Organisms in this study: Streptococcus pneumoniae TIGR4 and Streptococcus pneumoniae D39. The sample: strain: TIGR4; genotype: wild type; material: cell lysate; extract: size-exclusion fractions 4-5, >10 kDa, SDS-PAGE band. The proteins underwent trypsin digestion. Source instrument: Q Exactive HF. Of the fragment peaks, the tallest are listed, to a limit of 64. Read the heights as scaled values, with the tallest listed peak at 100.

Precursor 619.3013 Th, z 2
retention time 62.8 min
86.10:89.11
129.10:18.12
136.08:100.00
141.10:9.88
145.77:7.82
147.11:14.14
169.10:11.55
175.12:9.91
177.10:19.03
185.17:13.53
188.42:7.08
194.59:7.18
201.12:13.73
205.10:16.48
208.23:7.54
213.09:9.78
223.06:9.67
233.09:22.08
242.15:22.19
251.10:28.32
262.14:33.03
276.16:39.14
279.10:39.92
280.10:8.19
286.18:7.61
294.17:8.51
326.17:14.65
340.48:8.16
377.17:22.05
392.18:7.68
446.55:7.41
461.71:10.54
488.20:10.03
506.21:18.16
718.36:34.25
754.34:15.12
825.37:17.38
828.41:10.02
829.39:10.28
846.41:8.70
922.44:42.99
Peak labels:
y1 +K	147.11
y2 +D	262.14
y3 +D	377.17
y4 +E	506.21
y6 +VL	718.36
y7 +Q	846.41
b2 +YD	279.10
b3 +L	392.18
y1-H2O	129.10
y4-H2O	488.20
y7-H2O	828.41
y7-NH3	829.39
a2	251.10
internal LQ	242.15
immonium L/I	86.10
immonium Y	136.08
Likeliest peptide: YDLQVLEDDK
P(correct): 99%
Runners-up: none
Modified residues: none
Precursor error: +0.5 ppm
Cleavages seen: 7 of 9
Protein: Ergothioneine transporter EgtUBC (egtUBC, A0A0H2ZQB9)